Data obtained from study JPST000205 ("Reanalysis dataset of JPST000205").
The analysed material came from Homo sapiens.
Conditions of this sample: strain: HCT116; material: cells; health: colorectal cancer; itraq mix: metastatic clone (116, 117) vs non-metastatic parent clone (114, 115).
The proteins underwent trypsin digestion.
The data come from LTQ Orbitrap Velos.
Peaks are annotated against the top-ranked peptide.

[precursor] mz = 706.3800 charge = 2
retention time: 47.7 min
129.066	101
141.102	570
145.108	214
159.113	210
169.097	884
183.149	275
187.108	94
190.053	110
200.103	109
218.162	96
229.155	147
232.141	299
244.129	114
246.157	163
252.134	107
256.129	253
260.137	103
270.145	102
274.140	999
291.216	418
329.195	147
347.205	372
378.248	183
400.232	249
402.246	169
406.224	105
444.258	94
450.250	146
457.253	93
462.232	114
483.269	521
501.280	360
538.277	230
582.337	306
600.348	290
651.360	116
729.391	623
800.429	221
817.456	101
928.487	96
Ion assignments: y(3) 274.140; b(1) 232.141; b(2) 329.195; b(3) 400.232; b(4) 501.280; b(5) 600.348; b(6) 729.391; b(7) 800.429; b(8) 928.487; y(3)-H2O 256.129; b(4)-H2O 483.269; b(5)-H2O 582.337; int(PA-CO) 141.102; int(PA) 169.097; int(AQ) 200.103; int(PAT-H2O) 252.134; int(PAT) 270.145; cleaved tag 145.108
Proposed sequence: [+144.1021]-SPATVEAQPLPAS
ID confidence: confident, 99%
Mods: an iTRAQ 4-plex tag on the N-terminus; Molecular formula: C59[13C]3H102N15[15N]O21; Calculated mass: 1410.7476 Da; Error: -1.6 ppm; Organism: Homo sapiens; Observed mass: 1410.745 Da; Stretches of unproven order: P9-L10, P11-S13